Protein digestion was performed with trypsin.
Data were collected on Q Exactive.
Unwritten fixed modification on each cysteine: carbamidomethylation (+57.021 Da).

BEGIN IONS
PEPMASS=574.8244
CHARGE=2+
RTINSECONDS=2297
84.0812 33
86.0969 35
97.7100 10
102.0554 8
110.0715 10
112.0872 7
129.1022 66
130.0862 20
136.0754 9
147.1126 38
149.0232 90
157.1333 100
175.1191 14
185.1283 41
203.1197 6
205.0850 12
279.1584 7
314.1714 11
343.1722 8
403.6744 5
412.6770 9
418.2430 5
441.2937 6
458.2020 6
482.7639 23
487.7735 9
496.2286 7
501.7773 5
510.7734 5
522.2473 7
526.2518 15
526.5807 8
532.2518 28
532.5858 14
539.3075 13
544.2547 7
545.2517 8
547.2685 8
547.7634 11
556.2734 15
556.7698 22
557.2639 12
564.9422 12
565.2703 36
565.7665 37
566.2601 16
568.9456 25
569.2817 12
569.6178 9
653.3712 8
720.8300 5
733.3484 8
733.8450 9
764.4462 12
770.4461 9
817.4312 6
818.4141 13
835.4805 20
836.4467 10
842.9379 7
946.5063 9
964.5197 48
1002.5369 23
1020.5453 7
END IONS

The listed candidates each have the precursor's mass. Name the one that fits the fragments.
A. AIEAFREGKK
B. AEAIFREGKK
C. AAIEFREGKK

Option A, AIEAFREGKK.

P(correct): 99%
Ions assigned:
| m/z | ion |
|---|---|
| 84.0812 | imm K-NH3 |
| 86.0969 | imm L/I |
| 102.0554 | imm E |
| 112.0872 | imm R-NH3 |
| 129.1022 | y(1)-H2O |
| 130.0862 | y(1)-NH3 |
| 147.1126 | y(1) |
| 157.1333 | a(2) |
| 185.1283 | b(2) |
| 314.1714 | b(3) |
| 343.1722 | int. REG |
| 418.2430 | y(7)²⁺ |
| 482.7639 | y(8)²⁺ |
| 501.7773 | b(9)²⁺ |
| 539.3075 | y(9)²⁺ |
| 764.4462 | y(6) |
| 835.4805 | y(7) |
| 946.5063 | y(8)-H2O |
| 964.5197 | y(8) |
| 1002.5369 | b(9) |